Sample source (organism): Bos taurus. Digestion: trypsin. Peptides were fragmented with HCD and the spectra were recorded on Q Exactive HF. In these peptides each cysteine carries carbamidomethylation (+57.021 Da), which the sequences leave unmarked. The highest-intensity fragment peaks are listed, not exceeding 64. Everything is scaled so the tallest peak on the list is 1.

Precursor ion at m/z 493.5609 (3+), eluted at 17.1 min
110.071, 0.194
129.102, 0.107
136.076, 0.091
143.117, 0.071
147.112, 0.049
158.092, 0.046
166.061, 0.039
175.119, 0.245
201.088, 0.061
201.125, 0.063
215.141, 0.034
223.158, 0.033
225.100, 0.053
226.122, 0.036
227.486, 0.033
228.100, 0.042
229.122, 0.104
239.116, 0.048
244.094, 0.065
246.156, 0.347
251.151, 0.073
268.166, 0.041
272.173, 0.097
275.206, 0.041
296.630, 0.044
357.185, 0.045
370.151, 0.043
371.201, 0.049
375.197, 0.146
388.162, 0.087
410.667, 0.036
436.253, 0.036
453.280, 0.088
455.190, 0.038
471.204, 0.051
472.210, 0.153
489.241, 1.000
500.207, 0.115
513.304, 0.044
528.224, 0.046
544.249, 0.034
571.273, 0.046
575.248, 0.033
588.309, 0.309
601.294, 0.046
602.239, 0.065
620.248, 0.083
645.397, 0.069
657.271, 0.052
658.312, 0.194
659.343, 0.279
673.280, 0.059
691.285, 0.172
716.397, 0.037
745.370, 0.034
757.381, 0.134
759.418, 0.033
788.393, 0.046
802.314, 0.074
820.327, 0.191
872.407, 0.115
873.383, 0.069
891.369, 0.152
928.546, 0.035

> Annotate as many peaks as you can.
y1 (175.12), y2 (246.16), y3 (375.20), y4 (489.24), y5 (588.31), y6 (659.34), y7 (788.39), y12^2 (658.31), b3 (388.16), b5 (620.25), b6 (691.29), b7 (820.33), b7^2 (410.67), b8 (891.37), y1-17 (158.09), y3-18 (357.19), y4-17 (472.21), b3-18 (370.15), b5-18 (602.24), b6-18 (673.28), b7-18 (802.31), int(AE) (201.09), int(NE) (244.09), imm H (110.07), imm Y (136.08)

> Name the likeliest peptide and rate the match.
YSHTMAEAVNEAR
How sure: confident, 99%

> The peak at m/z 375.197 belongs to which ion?
Peak at m/z 375.197, assigned y3: the last 3 residues (EAR), charge 1+.